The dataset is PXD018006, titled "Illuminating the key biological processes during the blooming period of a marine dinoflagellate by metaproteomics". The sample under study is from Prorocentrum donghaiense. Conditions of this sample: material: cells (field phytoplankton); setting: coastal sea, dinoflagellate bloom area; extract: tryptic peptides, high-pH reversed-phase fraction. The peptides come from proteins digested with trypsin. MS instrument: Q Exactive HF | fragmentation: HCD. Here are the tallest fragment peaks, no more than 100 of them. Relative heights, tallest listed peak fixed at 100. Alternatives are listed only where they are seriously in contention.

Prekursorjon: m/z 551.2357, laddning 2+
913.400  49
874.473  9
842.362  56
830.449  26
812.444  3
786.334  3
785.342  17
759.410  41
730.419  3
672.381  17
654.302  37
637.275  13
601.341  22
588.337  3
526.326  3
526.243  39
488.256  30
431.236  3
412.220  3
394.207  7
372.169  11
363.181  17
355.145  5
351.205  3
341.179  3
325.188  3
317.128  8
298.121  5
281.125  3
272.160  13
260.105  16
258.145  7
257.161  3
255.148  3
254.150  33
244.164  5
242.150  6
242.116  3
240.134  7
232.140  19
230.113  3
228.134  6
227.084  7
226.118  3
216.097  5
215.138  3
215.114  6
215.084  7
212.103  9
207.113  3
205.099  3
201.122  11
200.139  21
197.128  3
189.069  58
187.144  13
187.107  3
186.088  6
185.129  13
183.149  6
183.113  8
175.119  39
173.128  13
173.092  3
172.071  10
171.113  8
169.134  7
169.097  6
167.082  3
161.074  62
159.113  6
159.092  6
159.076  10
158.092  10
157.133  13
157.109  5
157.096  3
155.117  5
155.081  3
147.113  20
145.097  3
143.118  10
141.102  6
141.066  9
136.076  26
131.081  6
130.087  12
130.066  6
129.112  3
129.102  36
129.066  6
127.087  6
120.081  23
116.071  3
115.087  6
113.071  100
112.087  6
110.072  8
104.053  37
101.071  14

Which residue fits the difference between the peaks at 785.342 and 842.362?
The spacing of 57.020 matches glycine (G), whose residue mass is 57.021.

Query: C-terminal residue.
Arginine [R].

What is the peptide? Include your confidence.
GMAGMQYMGR
Assignment confidence: near certain

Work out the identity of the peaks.
101.071 Imm-Q; 104.053 Imm-M; 112.087 Imm-R-NH3; 129.112 Imm-R; 136.076 Imm-Y; 157.109 y1-H2O; 158.092 y1-NH3; 161.074 a2; 175.119 y1; 189.069 b2; 215.114 y2-NH3; 232.140 y2; 260.105 b3; 317.128 b4; 363.181 y3; 526.243 y4; 637.275 y5-NH3; 654.302 y5; 785.342 y6; 842.362 y7; 913.400 y8

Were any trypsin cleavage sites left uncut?
It has none.

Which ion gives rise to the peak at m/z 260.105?
The peak at m/z 260.105 is b3: the first 3 residues (GMA), charge 1+.

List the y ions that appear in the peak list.
y1, y2, y3, y4, y5, y6, y7 and y8.

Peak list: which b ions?
b2, b3 and b4.